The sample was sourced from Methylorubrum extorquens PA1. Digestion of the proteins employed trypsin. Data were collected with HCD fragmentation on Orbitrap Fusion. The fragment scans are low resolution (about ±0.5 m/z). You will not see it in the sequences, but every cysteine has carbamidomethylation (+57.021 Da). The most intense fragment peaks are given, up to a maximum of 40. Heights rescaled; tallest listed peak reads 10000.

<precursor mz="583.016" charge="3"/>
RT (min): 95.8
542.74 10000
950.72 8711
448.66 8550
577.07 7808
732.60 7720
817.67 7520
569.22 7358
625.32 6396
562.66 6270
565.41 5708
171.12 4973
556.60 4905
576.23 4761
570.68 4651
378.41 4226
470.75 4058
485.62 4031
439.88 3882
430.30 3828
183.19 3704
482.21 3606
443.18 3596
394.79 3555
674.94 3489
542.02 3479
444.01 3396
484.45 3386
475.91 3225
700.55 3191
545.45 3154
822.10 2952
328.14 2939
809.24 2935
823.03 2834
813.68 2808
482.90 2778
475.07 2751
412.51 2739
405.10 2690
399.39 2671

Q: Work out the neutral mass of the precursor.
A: The calculation (m/z − 1.00728) × 3 returns 1746.026 Da.

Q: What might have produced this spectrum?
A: LGLDVVTVHLMPLLAR - 0.99

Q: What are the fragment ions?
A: 171.12 = b2, 399.39 = b8^2 or b4, 475.91 = y8^2, 482.90 = y13-H2O^3, 545.45 = y15^3, 569.22 = y5, 576.23 = y10^2, 577.07 = p-H2O^3, 625.32 = y11^2, 674.94 = y12^2, 700.55 = y6, 732.60 = y13^2, 813.68 = y7, 817.67 = y15^2, 950.72 = y8

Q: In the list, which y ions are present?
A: y5, y6, y7, y8, y10, y11, y12, y13 and y15.

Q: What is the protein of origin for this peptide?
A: Glycosyltransferase (KEC54_12130, A0AAX3WNF6), residues 120 to 135 (shared; other genes: 1).

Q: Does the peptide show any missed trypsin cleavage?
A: No site was missed.